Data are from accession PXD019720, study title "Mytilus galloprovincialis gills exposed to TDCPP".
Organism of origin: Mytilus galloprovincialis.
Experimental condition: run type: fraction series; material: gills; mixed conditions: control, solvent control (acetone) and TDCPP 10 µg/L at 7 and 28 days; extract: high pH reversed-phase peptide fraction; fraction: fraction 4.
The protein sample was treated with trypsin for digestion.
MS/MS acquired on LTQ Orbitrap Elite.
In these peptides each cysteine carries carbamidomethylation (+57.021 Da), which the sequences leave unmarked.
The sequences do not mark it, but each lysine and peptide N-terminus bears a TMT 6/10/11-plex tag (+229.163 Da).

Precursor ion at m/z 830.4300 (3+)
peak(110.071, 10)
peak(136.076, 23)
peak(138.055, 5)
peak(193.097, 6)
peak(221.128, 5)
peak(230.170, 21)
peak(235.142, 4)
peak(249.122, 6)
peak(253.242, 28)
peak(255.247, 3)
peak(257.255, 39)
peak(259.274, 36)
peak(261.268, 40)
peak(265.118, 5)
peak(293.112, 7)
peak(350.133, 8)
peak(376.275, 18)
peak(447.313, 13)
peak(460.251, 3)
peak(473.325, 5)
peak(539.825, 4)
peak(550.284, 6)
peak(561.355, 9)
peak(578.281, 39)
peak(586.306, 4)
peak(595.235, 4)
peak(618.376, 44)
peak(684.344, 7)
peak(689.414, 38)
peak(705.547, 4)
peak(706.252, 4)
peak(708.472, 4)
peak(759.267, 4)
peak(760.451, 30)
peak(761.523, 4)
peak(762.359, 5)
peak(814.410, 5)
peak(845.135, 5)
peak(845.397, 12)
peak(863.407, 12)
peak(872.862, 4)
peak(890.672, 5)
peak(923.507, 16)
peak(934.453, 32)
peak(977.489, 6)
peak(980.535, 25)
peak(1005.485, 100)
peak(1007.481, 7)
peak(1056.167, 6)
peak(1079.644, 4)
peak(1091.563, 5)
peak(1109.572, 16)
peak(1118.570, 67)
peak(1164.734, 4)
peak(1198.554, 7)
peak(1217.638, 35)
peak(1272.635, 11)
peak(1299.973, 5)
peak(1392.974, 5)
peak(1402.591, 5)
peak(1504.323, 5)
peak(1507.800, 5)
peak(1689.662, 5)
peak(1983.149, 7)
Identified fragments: 136.076: immonium Y, 230.170: cleaved tag, 265.118: internal YE-CO, 293.112: internal YE, 350.133: internal YEG, 376.275: y1, 447.313: y2, 550.284: a3, 561.355: y3, 578.281: b3, 618.376: y4, 689.414: y5, 760.451: y6, 762.359: b5, 845.397: b6-H2O, 863.407: b6, 923.507: y7, 934.453: b7, 977.489: a8, 980.535: y8, 1005.485: b8, 1091.563: y9-H2O, 1109.572: y9, 1118.570: b9, 1217.638: b10, 1272.635: y10
Putative peptide: TSCPSTAALVYEGYAAGNAK
Estimated probability: 99%
Modifications: only the fixed ones
Molecular formula: C103[13C]8H175N25[15N]2O35S
Precursor mass error: +0.3 ppm
Order not fixed by the main ion series: T1-C3, P4-S5